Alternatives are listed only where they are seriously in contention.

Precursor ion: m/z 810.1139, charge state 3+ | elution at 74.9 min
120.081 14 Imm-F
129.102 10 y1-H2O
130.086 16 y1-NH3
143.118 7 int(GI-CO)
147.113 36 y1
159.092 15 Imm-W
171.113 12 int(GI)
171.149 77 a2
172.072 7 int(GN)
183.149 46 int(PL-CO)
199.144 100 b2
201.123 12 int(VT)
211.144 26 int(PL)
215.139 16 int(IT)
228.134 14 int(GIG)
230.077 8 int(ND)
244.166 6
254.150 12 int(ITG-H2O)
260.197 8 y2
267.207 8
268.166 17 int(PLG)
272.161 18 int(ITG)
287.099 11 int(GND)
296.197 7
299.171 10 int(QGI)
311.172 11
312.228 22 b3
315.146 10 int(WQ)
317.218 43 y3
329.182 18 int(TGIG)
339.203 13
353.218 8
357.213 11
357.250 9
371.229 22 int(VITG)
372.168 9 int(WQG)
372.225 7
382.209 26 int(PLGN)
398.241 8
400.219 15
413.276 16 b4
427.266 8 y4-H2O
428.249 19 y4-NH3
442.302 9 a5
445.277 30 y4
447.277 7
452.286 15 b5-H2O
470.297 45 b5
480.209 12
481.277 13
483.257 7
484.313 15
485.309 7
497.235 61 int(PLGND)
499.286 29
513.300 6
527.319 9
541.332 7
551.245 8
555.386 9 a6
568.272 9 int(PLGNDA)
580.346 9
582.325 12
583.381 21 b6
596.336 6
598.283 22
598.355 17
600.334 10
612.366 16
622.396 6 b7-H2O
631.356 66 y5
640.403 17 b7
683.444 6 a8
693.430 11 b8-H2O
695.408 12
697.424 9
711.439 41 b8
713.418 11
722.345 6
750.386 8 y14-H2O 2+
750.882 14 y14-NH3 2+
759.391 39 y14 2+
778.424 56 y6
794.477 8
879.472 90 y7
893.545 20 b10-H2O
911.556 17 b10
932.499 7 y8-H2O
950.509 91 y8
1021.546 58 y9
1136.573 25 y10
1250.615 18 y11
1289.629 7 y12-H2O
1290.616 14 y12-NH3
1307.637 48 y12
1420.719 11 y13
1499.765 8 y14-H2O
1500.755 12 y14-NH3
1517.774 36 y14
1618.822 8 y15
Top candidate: VVITGIGAVTPLGNDAATFWQGIK - almost certain, 99%
Formula: C112H178N28O32
Calculated monoisotopic mass: 2427.3162 Da
Precursor error: +1.5 ppm
Explained intensity: 82%
Bonds covered: 22 of 23
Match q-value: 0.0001
From protein: 3-oxoacyl-[acyl-carrier-protein] synthase 2 (fabF, A0A857DKU7)
Measured neutral mass: 2427.320 Da
Order not shown by the fragments: none

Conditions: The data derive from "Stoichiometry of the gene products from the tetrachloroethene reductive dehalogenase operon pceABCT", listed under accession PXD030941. Source organism: Dehalobacter restrictus. Protein cleavage by trypsin. Which instrument and fragmentation? Orbitrap Exploris 480 and HCD.